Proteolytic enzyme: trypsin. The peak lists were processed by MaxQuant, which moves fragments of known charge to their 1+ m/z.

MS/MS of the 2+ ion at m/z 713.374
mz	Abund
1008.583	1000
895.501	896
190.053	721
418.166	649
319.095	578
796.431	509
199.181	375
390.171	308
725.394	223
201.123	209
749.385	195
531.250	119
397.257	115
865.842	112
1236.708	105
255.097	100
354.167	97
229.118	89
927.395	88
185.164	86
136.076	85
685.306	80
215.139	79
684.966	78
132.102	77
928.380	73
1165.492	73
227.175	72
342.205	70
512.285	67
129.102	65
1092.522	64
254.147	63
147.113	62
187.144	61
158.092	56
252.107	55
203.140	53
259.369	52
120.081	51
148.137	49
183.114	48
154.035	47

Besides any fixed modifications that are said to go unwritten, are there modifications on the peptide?
Yes, report acetylation on the N-terminus and oxidation on M1.

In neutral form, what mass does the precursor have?
1424.733 Da, from (m/z − 1.00728) × 2.

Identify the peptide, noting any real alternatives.
[+42.0106]-M[+15.9949]EVIVANVDHIK (very high)

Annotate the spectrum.
129.102 [y1-H2O], 147.113 [y1], 190.053 [b1], 201.123 [internal-EV-CO], 229.118 [internal-EV], 255.097 [b2-CH4SO], 319.095 [b2], 342.205 [internal-EVI], 354.167 [b3-CH4SO], 390.171 [a3], 397.257 [y3], 418.166 [b3], 512.285 [y4], 531.250 [b4], 725.394 [y6], 796.431 [y7], 895.501 [y8], 1008.583 [y9], 1236.708 [y11]

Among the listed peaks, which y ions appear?
y1, y3, y4, y6, y7, y8, y9 and y11.

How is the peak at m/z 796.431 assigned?
The ion y7 accounts for m/z 796.431: the last 7 residues (ANVDHIK), charge 1+.

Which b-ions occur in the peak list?
b1, b2, b3 and b4.

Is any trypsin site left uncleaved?
None were missed.